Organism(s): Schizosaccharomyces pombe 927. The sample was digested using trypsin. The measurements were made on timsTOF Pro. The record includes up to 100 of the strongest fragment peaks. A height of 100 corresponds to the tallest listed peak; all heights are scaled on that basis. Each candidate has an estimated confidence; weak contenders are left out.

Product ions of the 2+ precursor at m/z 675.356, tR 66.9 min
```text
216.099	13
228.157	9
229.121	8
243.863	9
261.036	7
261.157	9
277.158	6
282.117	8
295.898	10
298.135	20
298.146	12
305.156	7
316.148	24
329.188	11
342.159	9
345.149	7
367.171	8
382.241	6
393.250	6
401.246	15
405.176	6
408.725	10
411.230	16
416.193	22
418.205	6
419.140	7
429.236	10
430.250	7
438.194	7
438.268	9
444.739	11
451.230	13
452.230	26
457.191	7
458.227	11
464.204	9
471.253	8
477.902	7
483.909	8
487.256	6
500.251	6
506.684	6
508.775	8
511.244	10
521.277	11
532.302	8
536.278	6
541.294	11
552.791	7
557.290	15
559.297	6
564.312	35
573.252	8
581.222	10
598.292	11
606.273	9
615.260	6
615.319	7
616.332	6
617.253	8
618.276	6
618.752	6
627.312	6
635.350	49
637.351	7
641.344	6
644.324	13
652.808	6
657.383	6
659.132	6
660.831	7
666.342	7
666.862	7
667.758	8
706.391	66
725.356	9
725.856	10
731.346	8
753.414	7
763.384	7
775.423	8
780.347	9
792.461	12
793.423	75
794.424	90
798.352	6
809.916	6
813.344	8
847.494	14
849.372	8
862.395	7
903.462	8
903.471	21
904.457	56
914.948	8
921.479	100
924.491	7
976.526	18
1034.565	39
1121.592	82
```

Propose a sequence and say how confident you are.
VESLQSAAIEFR, 99%

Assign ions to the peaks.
{"y(8)": 921.479, "y(10)": 1121.592, "y(7)": 793.423, "y(6)": 706.391, "y(8)-NH3": 904.457, "y(5)": 635.350, "y(9)": 1034.565, "y(4)": 564.312, "y(8)-H2O^2+": 452.230, "b(3)": 316.148, "y(8)-H2O": 903.471, "b(3)-H2O": 298.135, "b(4)-H2O": 411.230, "b(5)": 557.290, "b(6)": 644.324, "internal QS": 216.099, "y(3)": 451.230, "internal ESLQ": 458.227, "b(4)": 429.236, "y(9)-H2O^2+": 508.775, "y(7)-H2O": 775.423, "b(2)": 229.121, "precursor-H2O^2+": 666.342, "y(10)-NH3^2+": 552.791, "y(2)-NH3": 305.156, "a(6)": 616.332}